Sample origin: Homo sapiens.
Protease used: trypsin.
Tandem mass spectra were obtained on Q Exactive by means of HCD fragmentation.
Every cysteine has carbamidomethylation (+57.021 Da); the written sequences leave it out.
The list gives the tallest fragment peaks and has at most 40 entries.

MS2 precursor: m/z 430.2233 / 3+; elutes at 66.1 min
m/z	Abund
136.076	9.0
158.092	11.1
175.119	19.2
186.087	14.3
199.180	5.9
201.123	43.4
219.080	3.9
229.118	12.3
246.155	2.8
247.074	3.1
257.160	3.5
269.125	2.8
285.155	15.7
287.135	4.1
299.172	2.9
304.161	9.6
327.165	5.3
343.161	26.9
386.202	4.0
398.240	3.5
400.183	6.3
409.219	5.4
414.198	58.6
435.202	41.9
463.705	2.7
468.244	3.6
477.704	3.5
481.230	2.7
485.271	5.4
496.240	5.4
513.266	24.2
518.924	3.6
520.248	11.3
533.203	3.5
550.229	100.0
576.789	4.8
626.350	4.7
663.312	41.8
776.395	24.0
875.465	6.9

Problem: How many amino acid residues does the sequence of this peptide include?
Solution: Residues: 11.

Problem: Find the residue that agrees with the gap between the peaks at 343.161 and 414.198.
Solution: With a residue mass of 71.037, alanine (A) matches the gap of 71.037.

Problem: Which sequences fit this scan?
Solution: DINAVLIDMER, probability 0.99

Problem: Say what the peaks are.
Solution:
| m/z | ion |
|---|---|
| 550.229 | y4 |
| 414.198 | b4 |
| 201.123 | a2 |
| 435.202 | y3 |
| 663.312 | y5 |
| 343.161 | b3 |
| 513.266 | b5 |
| 776.395 | y6 |
| 175.119 | y1 |
| 285.155 | int. NAV |
| 186.087 | int. NA |
| 229.118 | b2 |
| 158.092 | y1-NH3 |
| 304.161 | y2 |
| 875.465 | y7 |
| 485.271 | a5 |
| 496.240 | b5-NH3 |
| 626.350 | b6 |
| 287.135 | y2-NH3 |
| 386.202 | a4 |
| 219.080 | int. DM-CO |
| 533.203 | y4-NH3 |
| 398.240 | int. INAV |
| 247.074 | int. DM |
| 299.172 | int. INA |

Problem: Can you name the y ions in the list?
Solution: y1, y2, y3, y4, y5, y6 and y7.